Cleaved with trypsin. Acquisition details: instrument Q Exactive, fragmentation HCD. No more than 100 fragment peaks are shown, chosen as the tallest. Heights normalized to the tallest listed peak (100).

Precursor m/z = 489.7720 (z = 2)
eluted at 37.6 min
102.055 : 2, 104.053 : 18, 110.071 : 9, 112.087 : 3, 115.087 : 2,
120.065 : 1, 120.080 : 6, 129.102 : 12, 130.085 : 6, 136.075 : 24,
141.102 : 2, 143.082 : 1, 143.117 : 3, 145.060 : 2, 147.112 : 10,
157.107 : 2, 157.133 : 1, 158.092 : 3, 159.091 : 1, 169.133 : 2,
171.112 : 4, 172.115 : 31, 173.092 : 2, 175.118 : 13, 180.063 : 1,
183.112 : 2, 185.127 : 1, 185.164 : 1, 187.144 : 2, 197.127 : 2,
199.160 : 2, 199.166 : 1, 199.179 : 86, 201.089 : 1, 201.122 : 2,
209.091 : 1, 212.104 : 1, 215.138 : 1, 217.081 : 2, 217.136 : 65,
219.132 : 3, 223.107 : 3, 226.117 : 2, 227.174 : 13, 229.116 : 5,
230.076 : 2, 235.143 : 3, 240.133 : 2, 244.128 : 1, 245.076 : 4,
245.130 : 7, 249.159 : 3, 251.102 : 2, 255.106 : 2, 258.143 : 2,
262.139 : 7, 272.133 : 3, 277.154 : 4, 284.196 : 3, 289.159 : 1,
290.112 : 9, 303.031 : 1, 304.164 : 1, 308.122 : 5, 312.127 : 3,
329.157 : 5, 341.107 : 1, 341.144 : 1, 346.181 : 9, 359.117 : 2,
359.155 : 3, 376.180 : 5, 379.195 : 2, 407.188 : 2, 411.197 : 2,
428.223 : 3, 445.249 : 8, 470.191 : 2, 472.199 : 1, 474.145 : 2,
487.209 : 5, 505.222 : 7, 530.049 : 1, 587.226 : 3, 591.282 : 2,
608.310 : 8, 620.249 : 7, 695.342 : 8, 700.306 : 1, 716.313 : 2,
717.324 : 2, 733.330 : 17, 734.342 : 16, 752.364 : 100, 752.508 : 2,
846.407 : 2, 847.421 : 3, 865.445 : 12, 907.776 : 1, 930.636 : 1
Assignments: 112.087 [imm. R-NH3] | 136.075 [imm. Y] | 143.117 [int(IG-CO)] | 145.060 [int(GS)] | 157.107 [y1-H2O] | 158.092 [y1-NH3] | 171.112 [int(IG)] | 175.118 [y1] | 199.179 [a2] | 223.107 [int(SY-CO)] | 227.174 [b2] | 240.133 [int(IGS-H2O)] | 251.102 [int(SY)] | 258.143 [int(IGS)] | 272.133 [y2-NH3] | 284.196 [b3] | 289.159 [y2] | 290.112 [int(GSY-H2O)] | 308.122 [int(GSY)] | 329.157 [y3-NH3] | 346.181 [y3] | 407.188 [int(GSYV)] | 428.223 [y4-NH3] | 445.249 [y4] | 591.282 [y5-NH3] | 608.310 [y5] | 695.342 [y6] | 752.364 [y7] | 865.445 [y8]
Top candidate: IIGSYVGNR
Reliability: 0.99
Also possible: none in contention
PTMs: none
Chemical formula: C43H71N13O13
Theoretical neutral mass: 977.5294 Da
Mass error: +0.0 ppm
Bonds covered: 8 of 8
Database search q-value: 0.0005